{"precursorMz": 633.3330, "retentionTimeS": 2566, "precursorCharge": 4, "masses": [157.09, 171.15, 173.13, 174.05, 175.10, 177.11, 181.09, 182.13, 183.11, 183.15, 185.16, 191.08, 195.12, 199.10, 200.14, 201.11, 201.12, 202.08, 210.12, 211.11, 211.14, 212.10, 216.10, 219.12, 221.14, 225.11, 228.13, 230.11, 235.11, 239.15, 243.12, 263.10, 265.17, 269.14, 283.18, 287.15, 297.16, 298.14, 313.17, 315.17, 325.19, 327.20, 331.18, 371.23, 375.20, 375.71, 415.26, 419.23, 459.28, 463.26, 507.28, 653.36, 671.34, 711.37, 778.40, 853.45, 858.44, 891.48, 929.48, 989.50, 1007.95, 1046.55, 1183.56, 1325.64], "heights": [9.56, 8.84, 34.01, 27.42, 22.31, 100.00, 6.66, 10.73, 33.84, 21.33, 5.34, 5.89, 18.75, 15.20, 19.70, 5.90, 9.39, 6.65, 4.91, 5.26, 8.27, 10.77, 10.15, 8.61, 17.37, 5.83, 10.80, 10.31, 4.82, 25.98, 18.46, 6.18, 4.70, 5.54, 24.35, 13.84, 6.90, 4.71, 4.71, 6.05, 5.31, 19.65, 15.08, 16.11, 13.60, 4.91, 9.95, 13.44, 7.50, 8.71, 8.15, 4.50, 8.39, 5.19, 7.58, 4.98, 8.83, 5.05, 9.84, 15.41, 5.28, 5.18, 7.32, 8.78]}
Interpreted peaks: {"1183.56": "y9", "1325.64": "y11", "989.50": "y17(2+)", "230.11": "b3", "212.10": "b3-H2O", "325.19": "b4-H2O"}
Top hit: AASLPISLTTHIAAGC(+57.02)YTVH(+57.02)YVK
Confidence in the match: 30%
Alternatives: AASLPISLTTHIAAGC(+57.02)YTVHYVK(+57.02) [5%]
Too few site-determining ions to place the modification firmly.
Neutral mass: 2529.303 Da

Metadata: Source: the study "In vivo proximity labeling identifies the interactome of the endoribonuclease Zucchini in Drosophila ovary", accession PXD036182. The analysed material came from Drosophila melanogaster. The sample: material: ovary; genotype: transgenic Zucchini-TurboID; treatment: bait: Zucchini-TurboID; extract: streptavidin-enriched biotinylated peptides. The digestion used trypsin. Fragmentation was carried out by HCD, with Orbitrap Eclipse as the instrument.